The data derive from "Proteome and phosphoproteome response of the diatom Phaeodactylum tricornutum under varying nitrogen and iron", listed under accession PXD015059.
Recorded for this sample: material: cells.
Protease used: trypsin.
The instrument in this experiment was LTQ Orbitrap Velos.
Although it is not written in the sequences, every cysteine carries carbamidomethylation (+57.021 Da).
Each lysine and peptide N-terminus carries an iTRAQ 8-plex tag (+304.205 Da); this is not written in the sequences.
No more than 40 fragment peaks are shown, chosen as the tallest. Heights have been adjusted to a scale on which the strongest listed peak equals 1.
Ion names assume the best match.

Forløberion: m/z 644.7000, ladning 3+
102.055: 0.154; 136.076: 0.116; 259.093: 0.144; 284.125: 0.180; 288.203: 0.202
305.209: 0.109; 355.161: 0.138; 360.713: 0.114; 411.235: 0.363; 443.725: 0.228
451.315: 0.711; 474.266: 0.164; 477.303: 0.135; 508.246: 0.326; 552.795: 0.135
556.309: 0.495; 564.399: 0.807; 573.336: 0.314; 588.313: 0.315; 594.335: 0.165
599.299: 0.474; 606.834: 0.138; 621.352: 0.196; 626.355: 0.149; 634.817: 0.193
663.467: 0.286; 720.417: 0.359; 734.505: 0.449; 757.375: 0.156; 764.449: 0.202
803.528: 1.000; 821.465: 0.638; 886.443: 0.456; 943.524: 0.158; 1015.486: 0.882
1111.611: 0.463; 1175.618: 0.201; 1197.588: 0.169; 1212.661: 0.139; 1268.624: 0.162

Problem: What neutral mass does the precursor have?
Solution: 1931.078 Da; that is (m/z − 1.00728) times 3.

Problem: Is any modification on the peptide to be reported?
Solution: No modification to report.

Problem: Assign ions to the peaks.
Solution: 288.203 (y_2); 474.266 (y_4); 573.336 (y_5); 943.524 (y_9); 1111.611 (y_11); 556.309 (y_11(2+)); 1212.661 (y_12); 606.834 (y_12(2+)); 621.352 (b_3); 720.417 (b_4); 821.465 (b_5); 1175.618 (b_9); 626.355 (y_6-18); 284.125 (PAD internal); 355.161 (PADA internal)

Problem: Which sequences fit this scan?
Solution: TNTVTPADALAVADLR - 0.99

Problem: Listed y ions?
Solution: y2, y4, y5, y9, y11 and y12.

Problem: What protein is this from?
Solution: Uncharacterized protein (PHATRDRAFT_34275, B7FVK5), residues 2 to 17.